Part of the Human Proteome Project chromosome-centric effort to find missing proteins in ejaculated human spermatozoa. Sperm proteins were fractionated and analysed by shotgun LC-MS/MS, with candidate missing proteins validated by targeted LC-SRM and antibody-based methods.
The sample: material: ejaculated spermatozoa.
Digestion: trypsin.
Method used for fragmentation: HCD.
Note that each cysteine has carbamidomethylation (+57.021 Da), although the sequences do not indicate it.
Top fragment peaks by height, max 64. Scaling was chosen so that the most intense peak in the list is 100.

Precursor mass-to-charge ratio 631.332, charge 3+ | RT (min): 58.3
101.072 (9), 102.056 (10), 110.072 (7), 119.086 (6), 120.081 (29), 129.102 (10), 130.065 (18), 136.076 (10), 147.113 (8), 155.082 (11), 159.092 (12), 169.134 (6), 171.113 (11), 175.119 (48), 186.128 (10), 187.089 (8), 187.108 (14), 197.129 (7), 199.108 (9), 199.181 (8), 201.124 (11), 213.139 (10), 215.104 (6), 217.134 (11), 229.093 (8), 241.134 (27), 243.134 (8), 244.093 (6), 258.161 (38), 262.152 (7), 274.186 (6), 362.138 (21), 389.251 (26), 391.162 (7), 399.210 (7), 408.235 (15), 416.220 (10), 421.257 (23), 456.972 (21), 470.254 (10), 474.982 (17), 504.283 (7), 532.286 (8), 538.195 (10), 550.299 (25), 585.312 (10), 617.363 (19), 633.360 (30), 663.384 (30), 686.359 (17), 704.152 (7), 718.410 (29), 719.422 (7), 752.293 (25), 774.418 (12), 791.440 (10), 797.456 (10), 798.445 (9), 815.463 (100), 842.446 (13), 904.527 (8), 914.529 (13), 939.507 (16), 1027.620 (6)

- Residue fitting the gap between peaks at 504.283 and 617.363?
  gap=113.080; residue=leucine or isoleucine (L/I); residue mass=113.084

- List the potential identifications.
  DVM(ox)FNEIIVPTLDTIR (0.99)

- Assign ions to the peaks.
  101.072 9 none
102.056 10 immonium E
110.072 7 none
119.086 6 none
120.081 29 immonium F
129.102 10 none
130.065 18 none
136.076 10 none
147.113 8 none
155.082 11 none
159.092 12 none
169.134 6 none
171.113 11 none
175.119 48 y1
186.128 10 none
187.089 8 none
187.108 14 a2
197.129 7 none
199.108 9 none
199.181 8 none
201.124 11 none
213.139 10 none
215.104 6 b2
217.134 11 none
229.093 8 none
241.134 27 none
243.134 8 none
244.093 6 none
258.161 38 none
262.152 7 none
274.186 6 none
362.138 21 b3
389.251 26 y3
391.162 7 int(FNE)
399.210 7 none
408.235 15 y7^2+
416.220 10 none
421.257 23 none
456.972 21 none
470.254 10 none
474.982 17 none
504.283 7 y4
532.286 8 none
538.195 10 int(M(ox)FNE)
550.299 25 none
585.312 10 none
617.363 19 y5
633.360 30 none
663.384 30 none
686.359 17 none
704.152 7 none
718.410 29 y6
719.422 7 none
752.293 25 b6
774.418 12 none
791.440 10 none
797.456 10 y7-H2O
798.445 9 none
815.463 100 y7
842.446 13 none
904.527 8 none
914.529 13 y8
939.507 16 none
1027.620 6 y9

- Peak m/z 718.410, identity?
  For m/z 718.410, the assignment is y6: the last 6 residues (TLDTIR), charge 1+.

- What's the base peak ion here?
  mz=815.463; ion=y7; description=the last 7 residues (PTLDTIR), charge 1+

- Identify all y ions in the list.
  y1, y3, y4, y5, y6, y7, y8 and y9.